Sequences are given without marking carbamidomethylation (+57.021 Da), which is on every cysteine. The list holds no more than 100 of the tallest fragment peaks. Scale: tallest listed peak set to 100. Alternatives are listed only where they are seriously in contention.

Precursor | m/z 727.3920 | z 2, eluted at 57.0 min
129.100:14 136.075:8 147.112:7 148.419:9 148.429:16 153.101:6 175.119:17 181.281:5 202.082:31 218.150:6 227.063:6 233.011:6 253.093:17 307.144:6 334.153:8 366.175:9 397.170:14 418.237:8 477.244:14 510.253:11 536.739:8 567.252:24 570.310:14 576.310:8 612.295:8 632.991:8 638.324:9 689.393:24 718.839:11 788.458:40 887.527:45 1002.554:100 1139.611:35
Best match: SNIHDVVLVGGSTR - 0.99
Modifications: none
Monoisotopic mass: 1452.7685 Da
Error: +0.7 ppm
Explained intensity: 69%
Bond coverage: 9 of 13
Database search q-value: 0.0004
Source protein: Heat shock protein 70 (g.25014, A0A1B6H3R6)
Neutral mass: 1452.769 Da
Order taken from the database: S1-N2, G10-T13
Matched peaks: y1 = 175.119, b2 = 202.082, int(HD) = 253.093, int(IHD) = 366.175, y5 = 477.244, b5 = 567.252, y11^2 = 570.310, y6 = 576.310, y7 = 689.393, y8 = 788.458, y9 = 887.527, y10 = 1002.554, y11 = 1139.611

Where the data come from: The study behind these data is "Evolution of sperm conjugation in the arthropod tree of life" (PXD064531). The peptides come from proteins digested with trypsin. These spectra were measured on Orbitrap Fusion Lumos.